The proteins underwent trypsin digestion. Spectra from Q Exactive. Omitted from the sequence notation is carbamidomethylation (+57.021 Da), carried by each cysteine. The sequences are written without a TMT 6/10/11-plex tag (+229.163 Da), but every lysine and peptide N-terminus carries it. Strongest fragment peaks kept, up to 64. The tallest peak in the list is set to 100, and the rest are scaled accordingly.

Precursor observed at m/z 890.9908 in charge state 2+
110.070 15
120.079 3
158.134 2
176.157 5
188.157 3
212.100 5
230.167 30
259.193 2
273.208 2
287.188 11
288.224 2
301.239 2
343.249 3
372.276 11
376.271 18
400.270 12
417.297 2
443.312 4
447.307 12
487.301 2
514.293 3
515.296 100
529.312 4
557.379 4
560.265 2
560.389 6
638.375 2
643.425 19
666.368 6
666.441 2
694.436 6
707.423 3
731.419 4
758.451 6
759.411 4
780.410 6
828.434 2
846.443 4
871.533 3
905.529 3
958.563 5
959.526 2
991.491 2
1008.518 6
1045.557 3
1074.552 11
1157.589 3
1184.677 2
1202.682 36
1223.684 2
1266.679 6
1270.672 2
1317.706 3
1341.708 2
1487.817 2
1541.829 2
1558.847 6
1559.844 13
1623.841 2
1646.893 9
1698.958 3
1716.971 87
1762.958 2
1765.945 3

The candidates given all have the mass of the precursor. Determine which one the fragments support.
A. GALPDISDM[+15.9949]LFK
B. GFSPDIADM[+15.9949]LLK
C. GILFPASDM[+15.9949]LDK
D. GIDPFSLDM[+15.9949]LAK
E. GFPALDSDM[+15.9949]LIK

GIDPFSLDM[+15.9949]LAK (D). For the b and y ions, the match counts are 2 for A, 3 for B, 3 for C, 12 for D and 2 for E.

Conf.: secure, 99%
Fragment assignments: {"120.079": "imm F", "230.167": "intact tag", "259.193": "a1", "287.188": "b1", "372.276": "a2", "376.271": "y1", "400.270": "b2", "447.307": "y2", "487.301": "a3", "515.296": "b3", "560.265": "internal PFSLD", "560.389": "y3", "643.425": "y4-CH4SO", "707.423": "y4", "731.419": "a5", "758.451": "y5-CH4SO", "759.411": "b5", "828.434": "b6-H2O", "846.443": "b6", "871.533": "y6-CH4SO", "958.563": "y7-CH4SO", "959.526": "b7", "1074.552": "b8", "1157.589": "b9-CH4SO", "1202.682": "y9-CH4SO", "1266.679": "y9", "1270.672": "b10-CH4SO", "1317.706": "y10-CH4SO", "1341.708": "b11-CH4SO"}